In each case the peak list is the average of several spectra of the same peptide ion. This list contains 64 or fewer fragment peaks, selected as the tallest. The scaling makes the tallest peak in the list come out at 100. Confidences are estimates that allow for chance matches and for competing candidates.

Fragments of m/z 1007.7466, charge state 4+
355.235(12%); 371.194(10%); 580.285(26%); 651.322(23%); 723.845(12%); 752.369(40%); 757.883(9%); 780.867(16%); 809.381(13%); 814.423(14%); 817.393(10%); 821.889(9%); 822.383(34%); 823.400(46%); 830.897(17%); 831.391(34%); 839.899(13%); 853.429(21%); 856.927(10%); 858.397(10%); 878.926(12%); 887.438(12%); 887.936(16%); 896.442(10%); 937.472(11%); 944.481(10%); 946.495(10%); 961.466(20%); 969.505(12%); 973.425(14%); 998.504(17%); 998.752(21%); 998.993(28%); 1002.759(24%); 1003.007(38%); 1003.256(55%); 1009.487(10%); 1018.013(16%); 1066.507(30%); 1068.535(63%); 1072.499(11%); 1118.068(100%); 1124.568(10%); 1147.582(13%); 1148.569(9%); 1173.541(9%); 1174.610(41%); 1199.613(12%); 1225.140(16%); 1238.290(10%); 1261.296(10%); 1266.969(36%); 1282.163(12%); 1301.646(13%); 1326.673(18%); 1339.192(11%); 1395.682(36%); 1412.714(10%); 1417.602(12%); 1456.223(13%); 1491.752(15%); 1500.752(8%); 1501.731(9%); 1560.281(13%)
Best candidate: QVSDGVAHIHASFN(deam)N(deam)TIVTITDRQGNALGWATAGGSGFR 90%
PTMs: deamidation on N14 and deamidation on N15
Theoretical neutral mass: 4026.9573 Da
Bond coverage: 13 of 38
Stretches of unproven order: Q1-N15, T21-D22, R23-L28, G34-R39
Marked peaks: y6+ at 580.285, y7+ at 651.322, b14-H2O++ at 723.845, y8+ at 752.369, y9+ at 823.400, y17++ at 853.429, y19++ at 961.466, y10+ at 1009.487, y20++ at 1018.013, y11+ at 1066.507, y21++ at 1068.535, y22++ at 1118.068, y23++ at 1174.610, y24++ at 1225.140, b29-NH3++ at 1501.731

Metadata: The sample was obtained from Escherichia coli. Fragment ions were generated by HCD.